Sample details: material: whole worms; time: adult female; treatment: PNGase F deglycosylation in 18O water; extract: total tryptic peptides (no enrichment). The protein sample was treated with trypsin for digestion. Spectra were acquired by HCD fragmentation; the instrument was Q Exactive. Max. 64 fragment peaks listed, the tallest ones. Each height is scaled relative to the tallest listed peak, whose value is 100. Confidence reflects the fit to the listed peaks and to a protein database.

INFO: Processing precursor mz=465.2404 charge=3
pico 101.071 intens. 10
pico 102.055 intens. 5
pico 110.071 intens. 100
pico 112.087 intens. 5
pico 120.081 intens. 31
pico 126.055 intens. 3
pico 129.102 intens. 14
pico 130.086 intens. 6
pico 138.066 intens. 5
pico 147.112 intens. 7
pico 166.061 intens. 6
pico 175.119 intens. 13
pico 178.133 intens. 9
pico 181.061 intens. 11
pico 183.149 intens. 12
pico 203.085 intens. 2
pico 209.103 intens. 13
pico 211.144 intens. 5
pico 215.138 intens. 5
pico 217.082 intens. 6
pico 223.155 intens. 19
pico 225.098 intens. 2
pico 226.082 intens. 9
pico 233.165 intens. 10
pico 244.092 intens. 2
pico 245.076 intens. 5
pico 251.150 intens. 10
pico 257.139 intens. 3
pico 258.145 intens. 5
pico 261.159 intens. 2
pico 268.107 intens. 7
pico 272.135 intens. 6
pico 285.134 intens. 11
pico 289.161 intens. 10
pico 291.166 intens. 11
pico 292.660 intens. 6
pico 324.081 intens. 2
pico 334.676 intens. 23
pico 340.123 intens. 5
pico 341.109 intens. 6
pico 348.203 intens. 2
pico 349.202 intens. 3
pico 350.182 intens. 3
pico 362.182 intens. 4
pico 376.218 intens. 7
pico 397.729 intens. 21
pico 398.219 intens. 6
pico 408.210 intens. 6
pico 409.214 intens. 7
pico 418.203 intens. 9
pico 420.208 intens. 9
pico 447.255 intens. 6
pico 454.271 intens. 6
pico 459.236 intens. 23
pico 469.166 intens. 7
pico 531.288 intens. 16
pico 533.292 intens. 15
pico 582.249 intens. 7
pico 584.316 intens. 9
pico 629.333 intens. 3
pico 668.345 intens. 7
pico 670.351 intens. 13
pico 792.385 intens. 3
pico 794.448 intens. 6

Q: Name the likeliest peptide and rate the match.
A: QNDELPIHATQK
Confidence: high

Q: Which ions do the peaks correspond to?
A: 101.071 = a1; 102.055 = Imm-E; 110.071 = Imm-H; 129.102 = y1-H2O; 130.086 = y1-NH3; 147.112 = y1; 183.149 = int LP-CO; 209.103 = int HA; 211.144 = int LP; 217.082 = int DE-CO; 223.155 = int IH-CO; 225.098 = b2-H2O; 226.082 = b2-NH3; 245.076 = int DE; 251.150 = int IH; 258.145 = y2-NH3; 292.660 = y5 2+; 340.123 = b3-H2O; 341.109 = b3-NH3; 348.203 = int PIH; 349.202 = y6 2+; 376.218 = y3; 397.729 = y7 2+; 447.255 = y4; 454.271 = y8 2+; 459.236 = p-H2O 3+; 469.166 = b4-H2O; 582.249 = b5-H2O; 584.316 = y5; 792.385 = b7-H2O; 794.448 = y7